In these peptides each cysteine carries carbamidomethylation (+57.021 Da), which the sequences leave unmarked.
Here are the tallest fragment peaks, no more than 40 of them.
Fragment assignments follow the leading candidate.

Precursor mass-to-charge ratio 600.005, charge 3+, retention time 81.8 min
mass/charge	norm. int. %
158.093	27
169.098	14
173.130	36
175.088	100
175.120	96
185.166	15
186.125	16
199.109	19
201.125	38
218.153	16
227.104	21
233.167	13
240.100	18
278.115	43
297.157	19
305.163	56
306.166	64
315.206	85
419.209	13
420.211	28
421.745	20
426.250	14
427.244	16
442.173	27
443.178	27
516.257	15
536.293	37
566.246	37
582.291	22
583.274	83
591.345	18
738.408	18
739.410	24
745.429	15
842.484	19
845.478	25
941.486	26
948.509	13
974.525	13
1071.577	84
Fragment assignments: {"y8": 845.48, "y9 +E": 974.53, "y10 +P": 1071.58, "y10++": 536.29, "b2 +LS": 201.13, "b3-H2O": 297.16, "a2": 173.13}
Interpretation: LSNVTVIPEAGDDVLKK (0.90)
PTMs: none
Chemical formula: C79H136N20O27
Explained intensity: 19%
Protein: Protein arginine N-methyltransferase domain-containing protein (A0A8R2APN2)
Protein positions: 530-546
Protein's organism: Bombyx mori
Measured neutral mass: 1796.993 Da

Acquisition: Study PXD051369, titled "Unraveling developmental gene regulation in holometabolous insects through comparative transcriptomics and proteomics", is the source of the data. Material from Bombyx mori was analysed. Peptides were produced with trypsin as the protease. Spectra from Orbitrap Exploris 480, fragmentation method HCD.